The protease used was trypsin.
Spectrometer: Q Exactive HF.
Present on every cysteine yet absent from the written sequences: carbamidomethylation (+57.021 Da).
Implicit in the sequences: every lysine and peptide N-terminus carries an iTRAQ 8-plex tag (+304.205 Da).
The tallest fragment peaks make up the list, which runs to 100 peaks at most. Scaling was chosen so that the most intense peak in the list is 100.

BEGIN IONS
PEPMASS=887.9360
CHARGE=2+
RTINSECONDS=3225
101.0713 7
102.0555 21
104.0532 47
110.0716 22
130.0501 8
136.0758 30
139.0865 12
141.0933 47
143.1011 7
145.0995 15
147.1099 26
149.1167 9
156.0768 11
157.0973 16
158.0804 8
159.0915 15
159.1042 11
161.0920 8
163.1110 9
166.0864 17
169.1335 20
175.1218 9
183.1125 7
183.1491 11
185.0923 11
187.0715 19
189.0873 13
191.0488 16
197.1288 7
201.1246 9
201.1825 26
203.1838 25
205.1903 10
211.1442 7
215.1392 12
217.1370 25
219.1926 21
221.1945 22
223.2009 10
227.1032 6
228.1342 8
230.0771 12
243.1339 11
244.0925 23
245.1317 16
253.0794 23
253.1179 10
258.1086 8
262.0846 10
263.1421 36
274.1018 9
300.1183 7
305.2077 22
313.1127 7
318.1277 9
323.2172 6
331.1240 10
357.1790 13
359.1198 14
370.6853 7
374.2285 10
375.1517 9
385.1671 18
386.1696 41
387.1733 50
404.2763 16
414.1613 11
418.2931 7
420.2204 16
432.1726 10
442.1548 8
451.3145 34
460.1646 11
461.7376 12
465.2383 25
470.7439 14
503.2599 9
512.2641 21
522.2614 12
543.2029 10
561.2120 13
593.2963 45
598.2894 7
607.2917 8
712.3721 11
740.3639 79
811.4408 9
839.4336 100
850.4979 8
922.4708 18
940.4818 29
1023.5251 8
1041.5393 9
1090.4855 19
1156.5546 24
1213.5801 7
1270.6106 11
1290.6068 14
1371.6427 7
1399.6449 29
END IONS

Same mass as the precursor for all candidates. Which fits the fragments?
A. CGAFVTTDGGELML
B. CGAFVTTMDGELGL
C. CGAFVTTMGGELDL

The answer is A. Matched b and y fragment ions: 12 for A, 7 for B and 7 for C.

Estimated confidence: high
Peak identities: y2+ 263.1421, b1+ 465.2383, b2+ 522.2614, b3+ 593.2963, b4+ 740.3639, b5+ 839.4336, b6+ 940.4818, b7+ 1041.5393, b8+ 1156.5546, b9+ 1213.5801, b10+ 1270.6106, b11+ 1399.6449, y2-H2O+ 245.1317, b6-H2O+ 922.4708, b7-H2O+ 1023.5251, a4+ 712.3721, a5+ 811.4408, a11+ 1371.6427, internal DGG 230.0771, internal GGE 244.0925, internal TDG 274.1018, internal TTD-H2O 300.1183, internal TTD 318.1277, internal TDGG 331.1240, internal DGGE 359.1198, internal TTDG 375.1517, immonium E 102.0555, immonium M 104.0532